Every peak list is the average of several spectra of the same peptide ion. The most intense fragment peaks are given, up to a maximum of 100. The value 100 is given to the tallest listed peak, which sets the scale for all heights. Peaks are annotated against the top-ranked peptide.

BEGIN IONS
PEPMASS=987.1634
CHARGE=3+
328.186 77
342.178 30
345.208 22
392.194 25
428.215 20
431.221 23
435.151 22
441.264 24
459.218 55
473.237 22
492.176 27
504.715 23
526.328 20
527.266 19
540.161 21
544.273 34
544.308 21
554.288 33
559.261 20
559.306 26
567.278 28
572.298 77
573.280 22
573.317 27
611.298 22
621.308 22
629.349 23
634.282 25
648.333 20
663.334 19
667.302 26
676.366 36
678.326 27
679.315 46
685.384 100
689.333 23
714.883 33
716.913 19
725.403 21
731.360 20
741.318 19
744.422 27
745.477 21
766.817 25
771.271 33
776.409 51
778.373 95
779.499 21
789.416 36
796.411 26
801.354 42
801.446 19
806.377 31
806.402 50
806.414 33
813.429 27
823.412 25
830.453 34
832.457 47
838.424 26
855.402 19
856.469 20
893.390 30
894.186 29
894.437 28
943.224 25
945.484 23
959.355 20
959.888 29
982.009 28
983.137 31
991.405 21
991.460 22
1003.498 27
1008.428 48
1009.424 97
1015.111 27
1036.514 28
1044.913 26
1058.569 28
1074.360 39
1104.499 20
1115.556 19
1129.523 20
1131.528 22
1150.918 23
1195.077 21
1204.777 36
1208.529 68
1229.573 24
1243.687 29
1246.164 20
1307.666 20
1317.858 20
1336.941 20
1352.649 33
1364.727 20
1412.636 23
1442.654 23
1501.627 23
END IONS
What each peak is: 567.28 -> y5, 778.37 -> y7, 893.39 -> y8, 1008.43 -> y9, 504.72 -> y9++, 1208.53 -> y11, 678.33 -> y12++, 1412.64 -> y13, 328.19 -> b3, 459.22 -> b4, 572.30 -> b5, 685.38 -> b6, 832.46 -> b7, 991.41 -> y9-NH3, 1104.50 -> y10-NH3, 741.32 -> y14-H2O++, 991.46 -> y19-NH3++, 1129.52 -> y21-NH3++, 1307.67 -> y24-H2O++, 554.29 -> b5-H2O, 1115.56 -> b10-H2O, 431.22 -> a4, 544.31 -> a5
Likeliest peptide: DLVMLLFETALLTSGFSLDDPNTFGSR - highly likely, 90%
Theoretical neutral mass: 2958.4685 Da
Share of listed intensity explained: 30%
Bonds covered: 12 of 26

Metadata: The sample was taken from Zea mays. Tandem mass spectra were obtained by CID.